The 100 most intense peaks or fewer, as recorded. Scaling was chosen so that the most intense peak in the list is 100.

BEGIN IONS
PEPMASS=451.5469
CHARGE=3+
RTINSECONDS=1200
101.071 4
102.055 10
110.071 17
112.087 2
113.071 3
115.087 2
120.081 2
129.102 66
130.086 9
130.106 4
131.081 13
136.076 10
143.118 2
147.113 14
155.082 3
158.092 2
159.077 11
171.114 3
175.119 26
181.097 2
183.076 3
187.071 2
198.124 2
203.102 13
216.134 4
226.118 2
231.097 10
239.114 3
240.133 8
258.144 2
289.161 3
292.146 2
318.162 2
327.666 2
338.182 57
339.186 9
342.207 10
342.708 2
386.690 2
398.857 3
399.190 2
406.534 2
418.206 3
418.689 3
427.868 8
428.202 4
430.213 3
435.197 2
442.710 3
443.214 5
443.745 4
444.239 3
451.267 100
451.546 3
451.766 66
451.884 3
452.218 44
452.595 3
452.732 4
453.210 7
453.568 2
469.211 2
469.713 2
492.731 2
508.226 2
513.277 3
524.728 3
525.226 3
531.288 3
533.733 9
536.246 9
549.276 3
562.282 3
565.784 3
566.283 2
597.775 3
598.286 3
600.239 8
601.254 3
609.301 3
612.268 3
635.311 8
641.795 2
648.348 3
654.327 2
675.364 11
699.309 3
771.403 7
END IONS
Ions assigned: imm E 102.055, imm H 110.071, imm R-NH3 112.087, a2+ 131.081, imm Y 136.076, y1-NH3+ 158.092, b2+ 159.077, y1+ 175.119, b6++ 327.666, y2+ 338.182, y2+ M+1 339.186, y6-CH4SO++ 386.690, y9+++ 398.857, y9+++ M+1 399.190, y6++ 418.689, y10+++ 427.868, y10+++ M+1 428.202, prec-CH4SO+++ 430.213, y3-H2O+ 435.197, prec+++ 451.546, prec+++ M+1 451.884, y3+ 453.210, y7++ 469.211, y7++ M+1 469.713, b9++ 508.226, y8-H2O++ 524.728, y8-H2O++ M+1 525.226, y8++ 533.733, y4-CH4SO+ 536.246, y9-CH4SO++ 565.784, y9-CH4SO++ M+1 566.283, y9++ 597.775, y4+ 600.239, y5-CH4SO+ 635.311, b6+ 654.327, y5+ 699.309
Match: ASKETHVM(+15.99)DYR 0.99
Chemical formula: C56H89N17O20S
Precursor error: -0.1 ppm
Explained intensity: 35%
Bond coverage: 10 of 10
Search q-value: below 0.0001
Organism: Homo sapiens
Precursor neutral mass: 1351.619 Da

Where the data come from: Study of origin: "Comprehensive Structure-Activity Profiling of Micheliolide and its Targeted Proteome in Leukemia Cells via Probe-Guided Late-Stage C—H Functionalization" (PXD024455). In terms of species, the sample is from Homo sapiens. Sample details: strain: M9-ENL1; material: cell lysate; extract: neutravidin pull-down with biotinylated micheliolide probe. Proteins were cut into peptides with trypsin. Run on Q Exactive Plus, fragmented with HCD.